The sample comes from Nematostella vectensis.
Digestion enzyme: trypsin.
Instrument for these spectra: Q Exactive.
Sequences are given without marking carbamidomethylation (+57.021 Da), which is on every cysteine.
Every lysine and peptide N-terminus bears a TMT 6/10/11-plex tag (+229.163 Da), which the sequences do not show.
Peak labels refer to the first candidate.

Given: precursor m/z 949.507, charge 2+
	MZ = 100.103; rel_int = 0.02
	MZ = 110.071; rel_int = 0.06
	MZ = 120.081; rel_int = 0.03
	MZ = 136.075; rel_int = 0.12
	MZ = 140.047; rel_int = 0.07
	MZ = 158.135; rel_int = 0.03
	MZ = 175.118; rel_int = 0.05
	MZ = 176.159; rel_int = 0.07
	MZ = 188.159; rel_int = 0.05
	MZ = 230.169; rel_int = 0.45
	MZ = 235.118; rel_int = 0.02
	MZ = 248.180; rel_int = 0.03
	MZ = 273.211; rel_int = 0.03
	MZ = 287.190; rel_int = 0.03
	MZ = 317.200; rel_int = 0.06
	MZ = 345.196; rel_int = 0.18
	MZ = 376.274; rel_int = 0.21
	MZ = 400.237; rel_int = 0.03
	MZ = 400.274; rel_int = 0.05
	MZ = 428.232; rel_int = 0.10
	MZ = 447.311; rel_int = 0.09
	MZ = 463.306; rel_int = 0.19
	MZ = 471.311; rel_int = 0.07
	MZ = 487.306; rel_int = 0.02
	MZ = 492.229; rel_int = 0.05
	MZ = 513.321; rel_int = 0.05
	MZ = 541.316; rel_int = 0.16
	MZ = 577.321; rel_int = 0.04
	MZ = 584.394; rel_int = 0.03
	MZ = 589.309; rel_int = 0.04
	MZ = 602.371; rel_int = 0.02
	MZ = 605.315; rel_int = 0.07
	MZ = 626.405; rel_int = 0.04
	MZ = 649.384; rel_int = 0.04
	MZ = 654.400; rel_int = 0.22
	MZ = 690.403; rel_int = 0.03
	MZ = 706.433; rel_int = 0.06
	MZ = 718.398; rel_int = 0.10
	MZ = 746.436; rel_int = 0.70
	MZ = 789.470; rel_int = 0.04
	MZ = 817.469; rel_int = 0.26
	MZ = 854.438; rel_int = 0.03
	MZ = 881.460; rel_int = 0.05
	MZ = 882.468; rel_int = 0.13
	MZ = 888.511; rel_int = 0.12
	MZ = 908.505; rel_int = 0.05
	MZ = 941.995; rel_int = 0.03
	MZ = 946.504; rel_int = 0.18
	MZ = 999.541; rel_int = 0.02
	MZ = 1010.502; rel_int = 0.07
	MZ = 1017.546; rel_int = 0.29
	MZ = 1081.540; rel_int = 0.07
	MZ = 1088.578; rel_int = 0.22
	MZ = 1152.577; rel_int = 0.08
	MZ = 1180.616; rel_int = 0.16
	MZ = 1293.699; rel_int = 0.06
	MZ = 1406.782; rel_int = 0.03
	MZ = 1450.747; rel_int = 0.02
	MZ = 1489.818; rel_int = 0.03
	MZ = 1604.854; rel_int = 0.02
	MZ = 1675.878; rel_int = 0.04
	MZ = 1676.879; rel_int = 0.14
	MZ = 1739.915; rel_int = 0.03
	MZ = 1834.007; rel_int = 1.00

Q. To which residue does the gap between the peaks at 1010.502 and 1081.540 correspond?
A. Taking the difference yields 71.038, in agreement with alanine (A), residue mass 71.037.

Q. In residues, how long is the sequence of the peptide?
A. 12 residues.

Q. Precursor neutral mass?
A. Evaluating 2 × (m/z − 1.00728) gives 1896.999 Da.

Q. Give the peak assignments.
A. 746.436 y4+, 230.169 whole tag, 1017.546 y7+, 817.469 y5+, 1088.578 b8-CH4SO+, 654.400 b4-CH4SO+, 376.274 y1+, 463.306 y2+, 946.504 b6-CH4SO+, 345.196 b1+, 541.316 b3-CH4SO+, 1180.616 y8+, 888.511 y6+, 136.075 Y immonium, 428.232 b2-CH4SO+, 718.398 b4+, 1152.577 b8+, 1081.540 b7+, 605.315 b3+, 1010.502 b6+, 317.200 a1+, 1293.699 y9+, 492.229 b2+, 881.460 b5+, 649.384 y3+, 577.321 a3+, 1489.818 y11-CH4SO+, 690.403 a4+, 1406.782 y10+, 999.541 y7-H2O+

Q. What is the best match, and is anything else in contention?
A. DM[Oxidation]LLYEAAPWSK, 99%

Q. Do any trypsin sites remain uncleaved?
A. There are none.